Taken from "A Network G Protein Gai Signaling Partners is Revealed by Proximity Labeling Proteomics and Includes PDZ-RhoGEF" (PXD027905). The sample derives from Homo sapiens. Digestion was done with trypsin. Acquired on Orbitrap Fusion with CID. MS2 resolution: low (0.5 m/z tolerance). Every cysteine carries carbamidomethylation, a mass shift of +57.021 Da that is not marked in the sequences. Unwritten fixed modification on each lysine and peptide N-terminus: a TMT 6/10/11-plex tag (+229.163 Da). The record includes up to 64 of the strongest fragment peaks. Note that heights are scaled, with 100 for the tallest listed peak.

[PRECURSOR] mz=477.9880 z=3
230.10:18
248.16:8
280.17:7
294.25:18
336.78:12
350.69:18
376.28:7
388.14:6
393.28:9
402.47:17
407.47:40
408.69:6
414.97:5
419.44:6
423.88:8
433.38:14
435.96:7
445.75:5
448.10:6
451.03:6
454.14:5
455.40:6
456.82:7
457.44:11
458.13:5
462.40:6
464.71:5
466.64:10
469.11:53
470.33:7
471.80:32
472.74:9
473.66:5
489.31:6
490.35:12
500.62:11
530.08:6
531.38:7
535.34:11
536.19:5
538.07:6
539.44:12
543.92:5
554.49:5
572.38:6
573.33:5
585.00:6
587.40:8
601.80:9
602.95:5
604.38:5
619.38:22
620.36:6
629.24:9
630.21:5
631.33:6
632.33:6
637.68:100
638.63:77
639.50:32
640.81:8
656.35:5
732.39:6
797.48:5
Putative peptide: KLLEGGK
Probability: 99%
Close rivals: none in contention
Modifications: only the fixed ones
Molecular formula: C57[13C]12H121N12[15N]3O16
Matched intensity: 24%
Source protein: Rab3 GTPase-activating protein non-catalytic subunit (RAB3GAP2, Q9H2M9)
Taxon: Homo sapiens
Observed mass: 1430.942 Da
Order not shown by the fragments: none
What each peak is:
230.10:18 "unknown"
248.16:8 "unknown"
280.17:7 "unknown"
294.25:18 "b1^2"
336.78:12 "unknown"
350.69:18 "b2^2"
376.28:7 "y1"
388.14:6 "unknown"
393.28:9 "unknown"
402.47:17 "unknown"
407.47:40 "b3^2"
408.69:6 "unknown"
414.97:5 "unknown"
419.44:6 "unknown"
423.88:8 "unknown"
433.38:14 "y2"
435.96:7 "unknown"
445.75:5 "unknown"
448.10:6 "unknown"
451.03:6 "unknown"
454.14:5 "unknown"
455.40:6 "unknown"
456.82:7 "unknown"
457.44:11 "unknown"
458.13:5 "unknown"
462.40:6 "unknown"
464.71:5 "unknown"
466.64:10 "unknown"
469.11:53 "unknown"
470.33:7 "unknown"
471.80:32 "b4^2"
472.74:9 "unknown"
473.66:5 "unknown"
489.31:6 "unknown"
490.35:12 "y3"
500.62:11 "b5^2"
530.08:6 "unknown"
531.38:7 "unknown"
535.34:11 "unknown"
536.19:5 "unknown"
538.07:6 "unknown"
539.44:12 "unknown"
543.92:5 "unknown"
554.49:5 "unknown"
572.38:6 "unknown"
573.33:5 "unknown"
585.00:6 "unknown"
587.40:8 "b1"
601.80:9 "unknown"
602.95:5 "unknown"
604.38:5 "unknown"
619.38:22 "y4"
620.36:6 "y4 M+1"
629.24:9 "unknown"
630.21:5 "unknown"
631.33:6 "unknown"
632.33:6 "unknown"
637.68:100 "unknown"
638.63:77 "unknown"
639.50:32 "unknown"
640.81:8 "unknown"
656.35:5 "unknown"
732.39:6 "y5"
797.48:5 "unknown"